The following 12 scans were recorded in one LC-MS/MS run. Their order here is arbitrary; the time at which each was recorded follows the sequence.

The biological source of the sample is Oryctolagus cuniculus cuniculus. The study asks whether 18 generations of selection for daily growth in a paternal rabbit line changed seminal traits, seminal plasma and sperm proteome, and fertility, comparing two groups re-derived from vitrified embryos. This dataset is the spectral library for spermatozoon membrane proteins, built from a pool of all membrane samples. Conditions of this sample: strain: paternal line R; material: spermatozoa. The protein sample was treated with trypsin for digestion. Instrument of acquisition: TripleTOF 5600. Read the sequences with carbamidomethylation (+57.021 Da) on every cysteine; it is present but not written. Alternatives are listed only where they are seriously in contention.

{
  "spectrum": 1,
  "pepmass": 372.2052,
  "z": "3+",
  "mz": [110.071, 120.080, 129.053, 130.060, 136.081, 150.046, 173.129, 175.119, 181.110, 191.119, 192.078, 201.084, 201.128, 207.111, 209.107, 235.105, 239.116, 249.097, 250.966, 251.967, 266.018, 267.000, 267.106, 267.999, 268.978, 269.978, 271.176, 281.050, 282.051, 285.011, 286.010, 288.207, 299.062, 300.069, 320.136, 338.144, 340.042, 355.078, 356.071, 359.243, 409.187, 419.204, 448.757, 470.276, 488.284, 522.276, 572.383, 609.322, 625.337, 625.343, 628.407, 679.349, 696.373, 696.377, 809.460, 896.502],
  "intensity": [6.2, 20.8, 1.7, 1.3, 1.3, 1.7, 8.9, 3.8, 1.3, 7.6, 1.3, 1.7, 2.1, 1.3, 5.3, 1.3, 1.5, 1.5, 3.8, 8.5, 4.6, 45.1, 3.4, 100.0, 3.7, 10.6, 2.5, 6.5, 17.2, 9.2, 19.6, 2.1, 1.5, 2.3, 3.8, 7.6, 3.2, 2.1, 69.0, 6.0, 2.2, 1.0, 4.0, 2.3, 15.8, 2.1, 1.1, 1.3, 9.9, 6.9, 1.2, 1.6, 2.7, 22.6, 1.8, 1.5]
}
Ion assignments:
110.071	Imm-H
120.080	Imm-F
175.119	y1+
191.119	a2+
271.176	y2-NH3+
288.207	y2+
320.136	int. AHE-H2O
338.144	int. AHE
359.243	y3+
409.187	int. AHEA
448.757	y8++
470.276	y4-H2O+
488.284	y4+
522.276	y9++
609.322	b6-H2O+
625.343	y5+
679.349	y6-NH3+
696.377	y6+
809.460	y7+
896.502	y8+
Hits: {"AFSIAHEALR": "99%"}
tR = 25.6 min

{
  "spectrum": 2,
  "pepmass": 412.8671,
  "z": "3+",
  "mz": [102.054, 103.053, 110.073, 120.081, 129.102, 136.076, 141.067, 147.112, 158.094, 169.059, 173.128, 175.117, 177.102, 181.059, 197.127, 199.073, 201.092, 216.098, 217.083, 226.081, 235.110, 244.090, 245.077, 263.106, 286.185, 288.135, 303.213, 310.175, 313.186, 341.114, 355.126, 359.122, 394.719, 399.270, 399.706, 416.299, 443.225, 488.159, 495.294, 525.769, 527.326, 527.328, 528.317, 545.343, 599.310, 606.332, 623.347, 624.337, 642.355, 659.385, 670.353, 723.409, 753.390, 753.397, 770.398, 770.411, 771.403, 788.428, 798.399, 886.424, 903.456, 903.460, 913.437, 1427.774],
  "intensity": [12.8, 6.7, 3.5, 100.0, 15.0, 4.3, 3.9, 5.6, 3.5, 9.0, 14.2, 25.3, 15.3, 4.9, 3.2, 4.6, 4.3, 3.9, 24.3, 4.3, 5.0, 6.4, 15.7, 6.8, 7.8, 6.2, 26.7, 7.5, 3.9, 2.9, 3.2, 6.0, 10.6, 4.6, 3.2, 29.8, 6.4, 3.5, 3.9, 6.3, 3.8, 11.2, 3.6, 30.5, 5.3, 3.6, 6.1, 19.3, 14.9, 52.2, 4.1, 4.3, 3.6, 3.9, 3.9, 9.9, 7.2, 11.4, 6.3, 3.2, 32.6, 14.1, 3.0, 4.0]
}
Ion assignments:
102.054	a1+
120.081	Imm-F
158.094	y1-NH3+
169.059	b2-H2O+
175.117	y1+
217.083	int. DE-CO
245.077	int. DE
286.185	y2-NH3+
303.213	y2+
359.122	int. DEN
394.719	y6++
399.270	y3-NH3+
416.299	y3+
443.225	y7-H2O++
525.769	y8++
527.328	y4-H2O+
528.317	y4-NH3+
545.343	y4+
642.355	y5-NH3+
659.385	y5+
770.411	y6-H2O+
771.403	y6-NH3+
788.428	y6+
886.424	y7-NH3+
903.456	y7+
Hits: {"EGFDENEIKR": "99%"}
tR = 18.7 min

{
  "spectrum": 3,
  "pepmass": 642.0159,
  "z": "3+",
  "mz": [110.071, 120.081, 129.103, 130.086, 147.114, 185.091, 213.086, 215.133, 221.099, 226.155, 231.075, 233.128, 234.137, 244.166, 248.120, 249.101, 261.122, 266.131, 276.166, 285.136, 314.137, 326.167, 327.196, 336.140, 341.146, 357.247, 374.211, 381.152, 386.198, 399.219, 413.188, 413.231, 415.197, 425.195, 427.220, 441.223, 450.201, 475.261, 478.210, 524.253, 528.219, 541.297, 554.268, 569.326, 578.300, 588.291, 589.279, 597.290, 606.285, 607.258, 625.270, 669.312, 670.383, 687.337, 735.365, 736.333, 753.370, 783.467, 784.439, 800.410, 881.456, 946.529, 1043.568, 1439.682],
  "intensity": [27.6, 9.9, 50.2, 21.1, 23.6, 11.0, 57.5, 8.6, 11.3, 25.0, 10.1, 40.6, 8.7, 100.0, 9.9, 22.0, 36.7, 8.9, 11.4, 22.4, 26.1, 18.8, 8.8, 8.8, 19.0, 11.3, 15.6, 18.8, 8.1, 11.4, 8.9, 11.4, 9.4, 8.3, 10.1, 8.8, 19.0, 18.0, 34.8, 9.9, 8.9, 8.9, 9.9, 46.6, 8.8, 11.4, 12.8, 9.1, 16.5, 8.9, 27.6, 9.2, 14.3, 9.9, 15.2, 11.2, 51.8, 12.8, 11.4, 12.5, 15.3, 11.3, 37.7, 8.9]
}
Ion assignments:
110.071	Imm-H
120.081	Imm-F
129.103	y1-H2O+
130.086	y1-NH3+
147.114	y1+
226.155	b2+
244.166	y2+
276.166	y5-H2O++
314.137	int. TPD
341.146	int. PDQ
357.247	y3+
381.152	int. DQH
413.231	int. HFK
427.220	int. LTPD
528.219	int. DQHF
569.326	y5+
588.291	b5-H2O+
589.279	b5-NH3+
625.270	int. PDQHF
670.383	y6+
687.337	int. PYLTPD
735.365	b6-H2O+
736.333	b6-NH3+
753.370	b6+
783.467	y7+
881.456	b7+
946.529	y8+
1043.568	y9+
Hits: {"KPDQHFKPYLTPDLPK": "99%"}
tR = 27.1 min

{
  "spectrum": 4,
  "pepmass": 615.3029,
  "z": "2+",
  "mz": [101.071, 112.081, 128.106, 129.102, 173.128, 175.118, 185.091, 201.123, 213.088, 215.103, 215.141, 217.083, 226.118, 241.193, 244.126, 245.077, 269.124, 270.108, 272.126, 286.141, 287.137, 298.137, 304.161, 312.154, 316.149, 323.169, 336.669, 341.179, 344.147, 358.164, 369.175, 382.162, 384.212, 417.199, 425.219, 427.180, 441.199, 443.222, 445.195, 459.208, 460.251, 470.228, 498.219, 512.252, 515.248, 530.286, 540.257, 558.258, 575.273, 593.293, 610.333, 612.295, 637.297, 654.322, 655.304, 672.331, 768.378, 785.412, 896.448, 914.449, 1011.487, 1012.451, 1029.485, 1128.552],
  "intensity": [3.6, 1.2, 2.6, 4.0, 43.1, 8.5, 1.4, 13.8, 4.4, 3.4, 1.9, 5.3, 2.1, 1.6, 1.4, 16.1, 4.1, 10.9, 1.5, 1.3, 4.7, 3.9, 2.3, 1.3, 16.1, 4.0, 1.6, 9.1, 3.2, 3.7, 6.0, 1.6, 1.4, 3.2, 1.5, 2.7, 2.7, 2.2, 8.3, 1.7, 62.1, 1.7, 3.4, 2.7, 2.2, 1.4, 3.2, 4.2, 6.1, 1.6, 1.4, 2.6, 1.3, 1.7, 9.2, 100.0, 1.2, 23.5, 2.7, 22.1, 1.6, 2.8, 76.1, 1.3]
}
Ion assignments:
173.128	a2+
175.118	y1+
185.091	int. PD-CO
201.123	b2+
213.088	int. PD
215.103	int. VD
217.083	int. DE-CO
245.077	int. DE
270.108	int. PDG
272.126	int. DGV
286.141	int. GVE
287.137	y2-NH3+
298.137	b3-H2O+
304.161	y2+
316.149	b3+
336.669	y6++
344.147	int. VDE
369.175	int. PDGV
384.212	y7-H2O++
417.199	a4+
427.180	b4-H2O+
443.222	y4-NH3+
445.195	b4+
460.251	y4+
498.219	int. PDGVE
515.248	y9++
558.258	y5-NH3+
575.273	y5+
654.322	y6-H2O+
655.304	y6-NH3+
672.331	y6+
768.378	y7-NH3+
785.412	y7+
896.448	y8-H2O+
914.449	y8+
1011.487	y9-H2O+
1012.451	y9-NH3+
1029.485	y9+
1128.552	y10+
Hits: {"TVDELPDGVER": "99%"}
tR = 23.7 min

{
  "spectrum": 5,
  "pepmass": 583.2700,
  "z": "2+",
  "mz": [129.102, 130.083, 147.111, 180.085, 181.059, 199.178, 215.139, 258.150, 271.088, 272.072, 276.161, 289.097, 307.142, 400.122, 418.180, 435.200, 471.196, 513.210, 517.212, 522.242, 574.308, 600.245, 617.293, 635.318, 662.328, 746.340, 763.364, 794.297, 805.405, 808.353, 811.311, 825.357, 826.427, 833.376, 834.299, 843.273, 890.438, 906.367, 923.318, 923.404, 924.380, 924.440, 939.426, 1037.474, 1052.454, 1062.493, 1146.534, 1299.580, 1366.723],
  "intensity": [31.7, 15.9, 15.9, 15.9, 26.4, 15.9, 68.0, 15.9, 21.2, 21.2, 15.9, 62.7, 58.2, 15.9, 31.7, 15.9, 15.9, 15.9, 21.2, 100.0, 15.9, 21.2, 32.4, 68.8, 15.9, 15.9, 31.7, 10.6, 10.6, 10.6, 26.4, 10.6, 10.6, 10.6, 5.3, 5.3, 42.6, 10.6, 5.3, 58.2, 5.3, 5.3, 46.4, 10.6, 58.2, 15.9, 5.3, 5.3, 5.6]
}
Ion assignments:
129.102	y1-H2O+
147.111	y1+
215.139	a2+
289.097	int. CQ
307.142	y2+
418.180	y3-NH3+
435.200	y3+
513.210	b4-H2O+
522.242	y4+
635.318	y5+
746.340	y6-NH3+
763.364	y6+
906.367	y7-NH3+
923.404	y7+
1052.454	y8+
Hits: {"IECQISQCK": "99%"}
tR = 14.0 min

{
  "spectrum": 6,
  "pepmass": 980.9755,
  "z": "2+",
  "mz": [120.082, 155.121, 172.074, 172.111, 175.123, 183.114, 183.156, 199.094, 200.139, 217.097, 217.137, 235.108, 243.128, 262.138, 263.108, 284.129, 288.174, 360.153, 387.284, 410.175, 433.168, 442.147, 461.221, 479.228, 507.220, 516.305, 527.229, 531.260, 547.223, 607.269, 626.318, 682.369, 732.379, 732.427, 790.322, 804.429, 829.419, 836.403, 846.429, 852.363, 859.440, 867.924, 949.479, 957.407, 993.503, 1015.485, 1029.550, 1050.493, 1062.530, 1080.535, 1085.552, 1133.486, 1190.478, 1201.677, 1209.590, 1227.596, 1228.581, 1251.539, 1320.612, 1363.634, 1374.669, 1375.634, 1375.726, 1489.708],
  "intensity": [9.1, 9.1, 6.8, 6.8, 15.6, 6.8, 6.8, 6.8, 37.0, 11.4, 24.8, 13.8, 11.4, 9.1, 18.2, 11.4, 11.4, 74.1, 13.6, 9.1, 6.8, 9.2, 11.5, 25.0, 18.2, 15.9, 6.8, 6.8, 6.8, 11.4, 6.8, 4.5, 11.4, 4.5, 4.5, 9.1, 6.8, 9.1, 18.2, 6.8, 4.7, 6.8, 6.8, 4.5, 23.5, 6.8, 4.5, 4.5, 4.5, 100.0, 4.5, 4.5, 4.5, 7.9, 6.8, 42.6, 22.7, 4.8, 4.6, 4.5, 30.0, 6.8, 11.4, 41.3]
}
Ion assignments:
120.082	Imm-F
200.139	a2+
360.153	int. PFD
507.220	int. PFDF
516.305	y4+
732.379	y6+
829.419	y7-NH3+
846.429	y7+
993.503	y8+
1062.530	y9-H2O+
1080.535	y9+
1209.590	y10-H2O+
1227.596	y10+
1374.669	y11+
1489.708	y12+
Hits: {"NIPFDFFSFNSEEIVR": "99%"}
tR = 57.7 min

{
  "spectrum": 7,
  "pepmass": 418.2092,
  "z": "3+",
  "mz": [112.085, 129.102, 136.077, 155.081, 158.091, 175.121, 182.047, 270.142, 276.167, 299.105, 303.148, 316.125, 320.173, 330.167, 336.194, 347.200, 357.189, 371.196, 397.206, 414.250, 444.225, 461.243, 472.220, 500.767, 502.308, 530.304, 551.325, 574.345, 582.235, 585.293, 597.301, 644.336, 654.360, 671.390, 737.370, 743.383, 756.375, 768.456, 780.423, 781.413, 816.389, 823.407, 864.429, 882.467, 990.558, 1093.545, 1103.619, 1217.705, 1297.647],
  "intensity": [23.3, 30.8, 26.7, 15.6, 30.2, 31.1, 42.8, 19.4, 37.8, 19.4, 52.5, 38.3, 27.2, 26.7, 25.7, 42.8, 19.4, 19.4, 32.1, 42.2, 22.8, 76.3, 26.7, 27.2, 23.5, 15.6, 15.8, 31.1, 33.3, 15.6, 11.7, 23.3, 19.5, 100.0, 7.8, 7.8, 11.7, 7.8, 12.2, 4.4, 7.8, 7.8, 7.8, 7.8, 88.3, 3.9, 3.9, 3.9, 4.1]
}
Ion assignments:
136.077	Imm-Y
158.091	y1-NH3+
175.121	y1+
276.167	y2+
320.173	int. YR
336.194	y6++
347.200	y3+
414.250	y7++
444.225	y4-NH3+
461.243	y4+
582.235	b4+
654.360	y6-NH3+
671.390	y6+
990.558	y8+
Hits: {"DM(+15.99)YRPLNATR": "99%"}
tR = 16.3 min

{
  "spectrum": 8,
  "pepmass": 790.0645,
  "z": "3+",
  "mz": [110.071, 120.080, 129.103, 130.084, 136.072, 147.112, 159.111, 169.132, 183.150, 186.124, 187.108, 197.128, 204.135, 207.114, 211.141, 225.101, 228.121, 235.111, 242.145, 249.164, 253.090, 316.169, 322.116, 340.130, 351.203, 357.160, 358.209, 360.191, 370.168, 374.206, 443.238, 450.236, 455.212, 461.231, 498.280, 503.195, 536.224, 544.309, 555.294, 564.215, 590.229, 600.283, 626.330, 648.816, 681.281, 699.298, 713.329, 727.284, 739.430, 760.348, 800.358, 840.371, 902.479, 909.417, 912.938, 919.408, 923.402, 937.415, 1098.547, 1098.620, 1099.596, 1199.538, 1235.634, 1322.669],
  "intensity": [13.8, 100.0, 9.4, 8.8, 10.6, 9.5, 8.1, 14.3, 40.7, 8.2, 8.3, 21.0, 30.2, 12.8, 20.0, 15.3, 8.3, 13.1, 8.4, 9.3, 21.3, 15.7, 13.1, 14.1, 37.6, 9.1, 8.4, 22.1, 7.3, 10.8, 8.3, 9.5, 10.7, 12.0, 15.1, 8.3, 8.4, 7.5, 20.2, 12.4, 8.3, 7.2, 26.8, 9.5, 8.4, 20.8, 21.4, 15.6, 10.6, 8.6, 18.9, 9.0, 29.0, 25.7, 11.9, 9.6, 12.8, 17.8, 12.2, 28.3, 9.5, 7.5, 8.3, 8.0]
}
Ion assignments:
110.071	Imm-H
120.080	Imm-F
129.103	y1-H2O+
130.084	y1-NH3+
147.112	y1+
159.111	a2+
186.124	y2-H2O+
187.108	b2+
204.135	y2+
316.169	b3-H2O+
351.203	y3+
360.191	int. PVY
374.206	int. PIY
498.280	y4+
544.309	b5+
555.294	y5+
626.330	y6+
713.329	int. PIYSHD
902.479	y8+
912.938	y16++
1098.620	y10+
1235.634	y11+
1322.669	y12+
Hits: {"VSFPIYSHDSHPVYLAGFFGK": "99%"}
tR = 45.7 min

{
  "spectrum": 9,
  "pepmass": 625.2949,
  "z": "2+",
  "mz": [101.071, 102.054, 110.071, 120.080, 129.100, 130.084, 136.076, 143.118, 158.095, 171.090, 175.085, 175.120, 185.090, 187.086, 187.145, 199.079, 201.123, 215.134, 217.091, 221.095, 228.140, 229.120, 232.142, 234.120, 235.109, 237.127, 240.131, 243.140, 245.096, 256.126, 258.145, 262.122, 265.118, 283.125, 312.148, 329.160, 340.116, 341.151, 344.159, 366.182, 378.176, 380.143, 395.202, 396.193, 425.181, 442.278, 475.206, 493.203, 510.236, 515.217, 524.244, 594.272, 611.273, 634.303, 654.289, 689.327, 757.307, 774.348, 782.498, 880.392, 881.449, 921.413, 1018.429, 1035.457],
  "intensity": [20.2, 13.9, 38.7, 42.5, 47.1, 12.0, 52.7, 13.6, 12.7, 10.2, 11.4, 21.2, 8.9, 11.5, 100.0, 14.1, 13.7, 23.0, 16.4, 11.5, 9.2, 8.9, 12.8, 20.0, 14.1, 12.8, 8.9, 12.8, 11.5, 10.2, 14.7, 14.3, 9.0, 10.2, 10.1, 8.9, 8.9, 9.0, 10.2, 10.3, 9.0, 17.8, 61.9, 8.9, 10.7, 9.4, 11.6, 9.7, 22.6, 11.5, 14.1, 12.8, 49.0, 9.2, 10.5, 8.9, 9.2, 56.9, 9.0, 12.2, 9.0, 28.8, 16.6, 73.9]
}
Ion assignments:
120.080	Imm-F
136.076	Imm-Y
158.095	y1-NH3+
175.120	y1+
187.145	a2+
221.095	int. YG
232.142	y2+
262.122	int. NF
265.118	int. YT
378.176	y3-NH3+
395.202	y3+
425.181	int. NFY
493.203	y4-NH3+
510.236	y4+
611.273	y5+
757.307	y6-NH3+
774.348	y6+
921.413	y7+
1018.429	y8-NH3+
1035.457	y8+
Hits: {"TLNFYTDYGR": "99%"}
tR = 31.6 min

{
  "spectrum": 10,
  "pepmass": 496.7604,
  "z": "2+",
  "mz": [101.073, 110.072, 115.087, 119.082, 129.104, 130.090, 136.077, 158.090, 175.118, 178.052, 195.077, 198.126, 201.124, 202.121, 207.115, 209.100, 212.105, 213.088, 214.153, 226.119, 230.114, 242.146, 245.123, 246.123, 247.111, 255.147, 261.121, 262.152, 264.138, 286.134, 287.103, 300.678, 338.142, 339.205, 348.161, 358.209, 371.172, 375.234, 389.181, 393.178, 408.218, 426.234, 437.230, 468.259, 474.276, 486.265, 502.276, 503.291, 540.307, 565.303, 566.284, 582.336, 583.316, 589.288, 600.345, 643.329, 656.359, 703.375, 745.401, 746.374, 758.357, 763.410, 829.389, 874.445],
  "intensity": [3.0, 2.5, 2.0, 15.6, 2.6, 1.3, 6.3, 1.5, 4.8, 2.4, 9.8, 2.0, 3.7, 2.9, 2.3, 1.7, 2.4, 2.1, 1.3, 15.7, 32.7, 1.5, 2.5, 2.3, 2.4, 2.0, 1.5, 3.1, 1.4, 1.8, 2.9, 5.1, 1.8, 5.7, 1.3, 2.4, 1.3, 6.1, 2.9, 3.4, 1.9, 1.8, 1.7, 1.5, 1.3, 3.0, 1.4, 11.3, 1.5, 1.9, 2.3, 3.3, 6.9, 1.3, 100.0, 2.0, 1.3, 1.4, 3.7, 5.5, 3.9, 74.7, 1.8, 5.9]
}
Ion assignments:
136.077	Imm-Y
158.090	y1-NH3+
175.118	y1+
198.126	int. PQ-CO
201.124	int. LS
202.121	a2+
212.105	b2-H2O+
213.088	b2-NH3+
226.119	int. PQ
230.114	b2+
245.123	y2-NH3+
261.121	int. YP
262.152	y2+
300.678	y5++
339.205	int. PQL
358.209	y3-NH3+
375.234	y3+
389.181	int. QYP
393.178	b3+
426.234	int. PQLS
437.230	y7-H2O++
486.265	y4-NH3+
503.291	y4+
582.336	y5-H2O+
583.316	y5-NH3+
600.345	y5+
745.401	y6-H2O+
746.374	y6-NH3+
763.410	y6+
874.445	y7-NH3+
Hits: {"TQYPQLSR": "99%"}
tR = 19.3 min

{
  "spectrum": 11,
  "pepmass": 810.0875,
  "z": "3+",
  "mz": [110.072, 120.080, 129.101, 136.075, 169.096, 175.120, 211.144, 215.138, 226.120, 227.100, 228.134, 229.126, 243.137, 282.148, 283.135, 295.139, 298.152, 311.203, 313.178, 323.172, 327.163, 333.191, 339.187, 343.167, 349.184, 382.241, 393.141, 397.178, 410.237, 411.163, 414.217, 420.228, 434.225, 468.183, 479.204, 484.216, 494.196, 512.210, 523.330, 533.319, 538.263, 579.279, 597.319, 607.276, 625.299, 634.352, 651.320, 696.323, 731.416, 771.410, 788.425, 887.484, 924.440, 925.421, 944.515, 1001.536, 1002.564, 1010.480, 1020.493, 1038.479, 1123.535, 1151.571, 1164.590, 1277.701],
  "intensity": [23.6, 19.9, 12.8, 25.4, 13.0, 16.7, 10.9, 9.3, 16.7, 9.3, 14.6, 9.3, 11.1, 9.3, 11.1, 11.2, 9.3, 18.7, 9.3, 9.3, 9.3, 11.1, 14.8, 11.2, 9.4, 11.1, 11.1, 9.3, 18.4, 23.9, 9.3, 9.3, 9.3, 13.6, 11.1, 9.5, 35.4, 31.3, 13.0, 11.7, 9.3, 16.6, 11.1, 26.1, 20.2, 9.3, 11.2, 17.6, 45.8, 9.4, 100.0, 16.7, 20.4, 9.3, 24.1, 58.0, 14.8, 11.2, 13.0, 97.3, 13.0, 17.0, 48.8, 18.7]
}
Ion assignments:
110.072	Imm-H
136.075	Imm-Y
175.120	y1+
215.138	int. TI
228.134	int. LN
229.126	y2-NH3+
333.191	y3+
397.178	b8-H2O++
411.163	b4+
484.216	a5+
494.196	b5-H2O+
512.210	b5+
607.276	b6-H2O+
625.299	b6+
634.352	y6+
696.323	b7+
731.416	y7+
771.410	y8-NH3+
788.425	y8+
887.484	y9+
924.440	b9+
944.515	y10+
1001.536	y11+
1020.493	b10-H2O+
1038.479	b10+
1151.571	b11+
1164.590	y12+
1277.701	y13+
Hits: {"DGTHTIADLNILYGGVGPTTVSAR": "99%"}
tR = 44.7 min

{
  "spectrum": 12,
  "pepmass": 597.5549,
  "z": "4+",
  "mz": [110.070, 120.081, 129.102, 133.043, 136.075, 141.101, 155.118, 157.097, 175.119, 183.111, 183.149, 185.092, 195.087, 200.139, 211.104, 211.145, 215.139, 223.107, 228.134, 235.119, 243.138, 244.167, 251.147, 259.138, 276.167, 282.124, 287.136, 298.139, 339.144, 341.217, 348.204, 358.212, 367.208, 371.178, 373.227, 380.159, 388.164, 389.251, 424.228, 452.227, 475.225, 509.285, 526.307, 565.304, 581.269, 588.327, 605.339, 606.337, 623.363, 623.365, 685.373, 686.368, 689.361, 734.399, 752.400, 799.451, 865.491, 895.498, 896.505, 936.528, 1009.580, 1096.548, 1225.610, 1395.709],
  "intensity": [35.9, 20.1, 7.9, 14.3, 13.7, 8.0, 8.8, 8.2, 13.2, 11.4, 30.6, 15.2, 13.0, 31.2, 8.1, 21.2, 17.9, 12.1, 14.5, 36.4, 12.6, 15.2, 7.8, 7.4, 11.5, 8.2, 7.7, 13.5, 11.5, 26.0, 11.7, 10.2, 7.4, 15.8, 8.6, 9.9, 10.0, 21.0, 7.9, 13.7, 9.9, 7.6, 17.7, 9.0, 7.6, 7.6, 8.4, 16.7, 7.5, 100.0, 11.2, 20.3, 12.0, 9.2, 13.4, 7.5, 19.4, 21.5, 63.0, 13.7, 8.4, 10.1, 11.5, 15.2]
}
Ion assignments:
110.070	Imm-H
133.043	Imm-C(cam)
175.119	y1+
200.139	a2+
211.104	b2-NH3+
228.134	b2+
259.138	y2-NH3+
276.167	y2+
339.144	int. SGHG
348.204	int. PHL
388.164	b3+
389.251	y3+
509.285	y4-NH3+
526.307	y4+
581.269	b5-NH3+
605.339	int. PLLSGH
606.337	y5-NH3+
623.363	y5+
689.361	y12-H2O++
734.399	y6-H2O+
752.400	y6+
865.491	y7+
936.528	y8+
1096.548	y9+
1225.610	y10+
1395.709	y12+
Hits: {"NLCPLLSGHGLECALEPHLTR": "99%"}
tR = 40.5 min